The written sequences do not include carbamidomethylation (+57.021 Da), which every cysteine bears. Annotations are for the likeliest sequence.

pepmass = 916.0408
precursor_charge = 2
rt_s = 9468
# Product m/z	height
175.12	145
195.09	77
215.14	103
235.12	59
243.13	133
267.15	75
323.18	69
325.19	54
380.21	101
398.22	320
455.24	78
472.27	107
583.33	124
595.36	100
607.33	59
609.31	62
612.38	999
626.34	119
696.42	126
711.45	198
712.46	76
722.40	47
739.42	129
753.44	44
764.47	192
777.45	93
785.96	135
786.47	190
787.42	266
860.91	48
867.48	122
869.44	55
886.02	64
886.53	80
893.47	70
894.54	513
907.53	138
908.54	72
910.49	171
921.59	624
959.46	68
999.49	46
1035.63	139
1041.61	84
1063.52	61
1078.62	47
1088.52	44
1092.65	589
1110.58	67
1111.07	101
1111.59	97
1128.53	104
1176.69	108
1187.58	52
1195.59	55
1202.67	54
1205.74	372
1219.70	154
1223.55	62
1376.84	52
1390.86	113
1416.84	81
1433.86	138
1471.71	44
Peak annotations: 175.12 -> y1; 195.09 -> internal-HG; 325.19 -> internal-NPI; 380.21 -> b3-H2O; 398.22 -> b3; 455.24 -> b4; 595.36 -> y5-NH3; 609.31 -> b5-NH3; 612.38 -> y5; 626.34 -> b5; 711.45 -> y6; 722.40 -> b6-NH3; 739.42 -> b6; 777.45 -> y14-NH3++; 785.96 -> y14++; 786.47 -> y14++ iso1; 893.47 -> b8-NH3; 907.53 -> p-NH3++; 910.49 -> b8; 921.59 -> y8; 1035.63 -> y9; 1092.65 -> y10; 1202.67 -> b11-NH3; 1205.74 -> y11; 1219.70 -> b11; 1376.84 -> y12; 1416.84 -> y13-NH3; 1433.86 -> y13
Assignment: FLHGK[+43.0058]LGNPIVPLNIR
Est. probability: 0.99
Mods: carbamylation on K5 | Chemical formula: C85H139N25O20 | Theoretical neutral mass: 1830.0628 Da | Bond coverage: 10 of 15 | From protein: DNA-dependent protein kinase catalytic subunit (PRKDC, P78527) | Position in protein: 2128-2143 | Species: Homo sapiens

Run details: The sample was taken from Homo sapiens. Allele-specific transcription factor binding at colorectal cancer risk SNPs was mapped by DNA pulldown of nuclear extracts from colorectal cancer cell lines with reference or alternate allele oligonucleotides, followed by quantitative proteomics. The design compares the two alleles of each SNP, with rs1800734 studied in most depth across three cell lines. Conditions of this sample: strain: LoVo. Proteins were proteolysed with trypsin. Precursors were fragmented using HCD.